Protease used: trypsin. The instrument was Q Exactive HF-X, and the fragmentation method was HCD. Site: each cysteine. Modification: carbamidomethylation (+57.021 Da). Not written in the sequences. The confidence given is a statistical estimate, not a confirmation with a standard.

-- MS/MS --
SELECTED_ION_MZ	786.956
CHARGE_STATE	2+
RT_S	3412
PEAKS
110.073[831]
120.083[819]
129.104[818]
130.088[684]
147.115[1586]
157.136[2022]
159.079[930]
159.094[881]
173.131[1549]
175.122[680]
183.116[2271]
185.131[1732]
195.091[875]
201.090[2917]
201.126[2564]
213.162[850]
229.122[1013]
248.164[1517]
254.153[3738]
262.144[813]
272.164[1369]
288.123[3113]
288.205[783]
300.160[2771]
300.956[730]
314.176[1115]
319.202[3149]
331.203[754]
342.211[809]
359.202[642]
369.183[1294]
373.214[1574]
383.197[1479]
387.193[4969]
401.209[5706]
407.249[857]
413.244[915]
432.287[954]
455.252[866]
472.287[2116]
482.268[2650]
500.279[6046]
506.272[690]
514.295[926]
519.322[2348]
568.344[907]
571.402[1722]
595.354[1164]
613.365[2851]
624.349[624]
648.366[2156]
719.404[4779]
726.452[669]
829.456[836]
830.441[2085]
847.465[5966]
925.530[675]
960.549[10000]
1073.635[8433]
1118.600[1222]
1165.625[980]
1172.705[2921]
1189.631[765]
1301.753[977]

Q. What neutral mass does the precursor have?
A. First m/z − 1.00728, then × 2: 1571.897 Da.

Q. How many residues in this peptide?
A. 15 residues long.

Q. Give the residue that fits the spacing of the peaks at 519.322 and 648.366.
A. Taking the difference yields 129.044, in agreement with glutamate (E), residue mass 129.043.

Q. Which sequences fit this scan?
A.
1) LSAEVILQAESIATK	firm, 99%

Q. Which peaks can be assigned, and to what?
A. 129.10: y1-H2O, 130.09: y1-NH3, 147.12: y1, 157.14: int. IA-CO, 159.08: int. SA, 173.13: a2, 183.12: b2-H2O, 185.13: int. IA, 201.09: int. AE, 201.13: b2, 213.16: int. VI, 229.12: int. EV, 248.16: y2, 254.15: b3-H2O, 272.16: b3, 288.12: int. SAE, 300.16: int. AEV, 319.20: y3, 373.21: a4, 383.20: b4-H2O, 387.19: int. SAEV, 401.21: b4, 413.24: int. AEVI, 432.29: y4, 482.27: b5-H2O, 500.28: b5, 519.32: y5, 595.35: b6-H2O, 613.37: b6, 648.37: y6, 719.40: y7, 726.45: b7, 829.46: y8-H2O, 830.44: y8-NH3, 847.47: y8, 960.55: y9, 1073.64: y10, 1172.71: y11, 1301.75: y12